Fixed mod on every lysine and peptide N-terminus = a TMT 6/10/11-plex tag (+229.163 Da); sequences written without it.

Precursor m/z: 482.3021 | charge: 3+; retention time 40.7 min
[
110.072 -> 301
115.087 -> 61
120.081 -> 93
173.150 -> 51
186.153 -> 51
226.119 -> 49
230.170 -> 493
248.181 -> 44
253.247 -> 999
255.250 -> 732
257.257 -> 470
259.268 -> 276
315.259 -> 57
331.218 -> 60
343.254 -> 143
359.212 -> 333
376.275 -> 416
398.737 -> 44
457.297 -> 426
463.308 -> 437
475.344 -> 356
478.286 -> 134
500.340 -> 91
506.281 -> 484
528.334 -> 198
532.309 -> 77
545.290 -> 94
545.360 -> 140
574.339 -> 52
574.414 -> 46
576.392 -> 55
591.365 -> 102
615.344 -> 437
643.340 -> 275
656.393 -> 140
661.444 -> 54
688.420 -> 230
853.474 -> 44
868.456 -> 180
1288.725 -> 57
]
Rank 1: LNAQQSVVK
ID confidence: 0.99
Monoisotopic mass: 1443.8815 Da; Mass error: +2.0 ppm; Taxon: Pisum sativum; Order not shown by the fragments: none
Fragment matches:
cleaved tag 230.170
a1 315.259
b1 343.254
y1 376.275
b2 457.297
y2 475.344
a3 500.340
b3 528.334
y3 574.414
b4 656.393
y4 661.444
b6-H2O 853.474

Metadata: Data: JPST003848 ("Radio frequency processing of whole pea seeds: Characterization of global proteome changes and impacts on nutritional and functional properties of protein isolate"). Source species: Lathyrus oleraceus subsp. oleraceus. Conditions of this sample: material: seed protein isolate. Digested with trypsin. Mass spectrometer: Q Exactive.